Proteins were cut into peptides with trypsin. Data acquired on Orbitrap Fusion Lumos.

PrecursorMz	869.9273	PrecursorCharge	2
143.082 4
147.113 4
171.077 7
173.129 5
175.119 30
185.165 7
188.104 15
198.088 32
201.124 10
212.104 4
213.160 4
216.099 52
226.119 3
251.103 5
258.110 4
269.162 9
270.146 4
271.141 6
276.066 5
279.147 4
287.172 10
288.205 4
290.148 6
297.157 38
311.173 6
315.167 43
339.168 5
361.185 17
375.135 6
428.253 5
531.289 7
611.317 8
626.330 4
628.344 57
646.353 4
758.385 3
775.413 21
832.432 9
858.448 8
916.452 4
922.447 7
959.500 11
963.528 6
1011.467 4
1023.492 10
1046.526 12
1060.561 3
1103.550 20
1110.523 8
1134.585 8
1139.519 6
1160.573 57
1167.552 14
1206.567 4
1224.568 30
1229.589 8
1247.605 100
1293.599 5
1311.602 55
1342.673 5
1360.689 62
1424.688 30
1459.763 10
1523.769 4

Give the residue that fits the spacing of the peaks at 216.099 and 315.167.
With a residue mass of 99.068, valine (V) matches the gap of 99.068.

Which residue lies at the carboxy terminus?
Arginine, R.

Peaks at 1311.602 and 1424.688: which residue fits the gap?
The spacing comes out at 113.086. That corresponds to leucine or isoleucine (L/I), residue mass 113.084.

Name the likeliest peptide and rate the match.
  NTVLSGGSTM[Oxidation]FPGIADR, 0.99

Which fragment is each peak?
1247.605: y13-CH4SO, 1360.689: y14-CH4SO, 1160.573: y12-CH4SO, 628.344: y6, 1311.602: y13, 216.099: b2, 315.167: b3, 297.157: b3-H2O, 198.088: b2-H2O, 1424.688: y14, 1224.568: y12, 175.119: y1, 775.413: y7, 1103.550: y11-CH4SO, 361.185: y3, 188.104: a2, 1167.552: y11, 1046.526: y10-CH4SO, 959.500: y9-CH4SO, 287.172: a3, 1023.492: y9, 1459.763: y15-CH4SO, 201.124: internal TV, 1110.523: y10, 858.448: y8-CH4SO, 611.317: b7-H2O, 922.447: y8, 531.289: y5, 185.165: internal VL-CO, 290.148: y2, 428.253: b4, 173.129: internal TV-CO, 1293.599: y13-H2O, 1523.769: y15, 213.160: internal VL, 1206.567: y12-H2O, 758.385: y7-NH3

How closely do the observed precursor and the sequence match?
The deviation from the calculated m/z of 869.9251 is +2.6 ppm.

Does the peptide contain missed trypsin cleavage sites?
No site was missed.

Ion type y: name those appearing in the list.
y1, y2, y3, y5, y6, y7, y8, y9, y10, y11, y12, y13, y14 and y15.

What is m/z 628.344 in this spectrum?
m/z 628.344 is due to y6, that is, the last 6 residues (PGIADR), charge 1+.